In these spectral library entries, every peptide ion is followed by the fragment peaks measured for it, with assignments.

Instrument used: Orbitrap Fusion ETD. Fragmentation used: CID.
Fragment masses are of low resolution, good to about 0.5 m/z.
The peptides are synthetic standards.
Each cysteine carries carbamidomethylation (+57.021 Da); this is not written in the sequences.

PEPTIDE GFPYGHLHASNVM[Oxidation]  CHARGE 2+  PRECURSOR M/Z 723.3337
507.28 11
535.61 9
537.36 12 y5
591.43 13
593.37 10
608.40 10
612.54 14
616.99 11
621.46 68 y11++
622.52 11
624.46 10
625.48 12
626.57 12
627.45 10
628.51 9
630.56 16
634.43 14
641.01 47 b12++
642.18 11
644.03 9
648.31 11
650.46 12
651.59 17
652.50 13
656.45 16
657.47 9
659.39 18 b6
661.64 20
665.36 13
667.36 11
670.45 20
674.39 18 y6
679.31 9
680.26 14
681.43 11
684.22 10
685.36 12
686.34 12
687.29 18
688.34 10
690.65 18
691.53 55
692.57 13
693.56 10
694.63 21
695.53 17
696.49 21
700.59 15
701.38 19
702.16 23
703.00 11
705.18 80
706.08 42
708.12 16
710.81 17
711.53 27
714.09 100 prec-H2O++
714.89 43
845.62 10
909.46 10 b8
924.24 9
953.57 10
981.48 12 y9
984.34 10
P(correct): 0.99